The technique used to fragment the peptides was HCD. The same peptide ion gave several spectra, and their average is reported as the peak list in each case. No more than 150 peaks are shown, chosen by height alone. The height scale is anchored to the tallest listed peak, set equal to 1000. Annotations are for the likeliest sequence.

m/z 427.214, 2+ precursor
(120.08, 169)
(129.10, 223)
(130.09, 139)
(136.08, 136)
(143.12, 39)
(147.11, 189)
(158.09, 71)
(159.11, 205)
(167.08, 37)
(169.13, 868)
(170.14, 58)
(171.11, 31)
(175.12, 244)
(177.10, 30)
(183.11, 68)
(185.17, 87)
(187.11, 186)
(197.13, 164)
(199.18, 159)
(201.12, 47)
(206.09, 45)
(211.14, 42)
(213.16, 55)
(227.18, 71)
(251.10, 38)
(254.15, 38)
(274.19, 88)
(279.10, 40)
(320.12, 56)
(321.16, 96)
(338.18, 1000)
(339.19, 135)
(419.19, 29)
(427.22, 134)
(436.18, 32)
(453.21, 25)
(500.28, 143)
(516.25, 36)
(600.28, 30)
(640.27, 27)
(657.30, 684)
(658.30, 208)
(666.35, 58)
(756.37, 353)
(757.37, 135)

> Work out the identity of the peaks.
175.12 = y1+ +R, 338.18 = y2+ +Y, 453.21 = y3+ +D, 600.28 = y4+ +F, 657.30 = y5+ +G, 756.37 = y6+ +V, 197.13 = b2+ +PV, 254.15 = b3+ +G, 516.25 = b5+ +FD, 158.09 = y1-NH3+, 321.16 = y2-NH3+, 436.18 = y3-NH3+, 640.27 = y5-NH3+, 169.13 = a2+, 427.22 = precursor++, 251.10 = DY-CO internal, 279.10 = DY internal, 320.12 = GFD internal, 419.19 = VGFD internal, 120.08 = F immonium, 136.08 = Y immonium, 170.14 = a2+ 13C, 339.19 = y2+ 13C, 658.30 = y5+ 13C, 757.37 = y6+ 13C

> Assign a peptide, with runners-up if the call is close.
PVGFDYR
Confidence: 99%

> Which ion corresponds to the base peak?
For m/z 338.18, the assignment is y2+: the last 2 residues (YR), charge 1+.

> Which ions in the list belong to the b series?
b2, b3 and b5.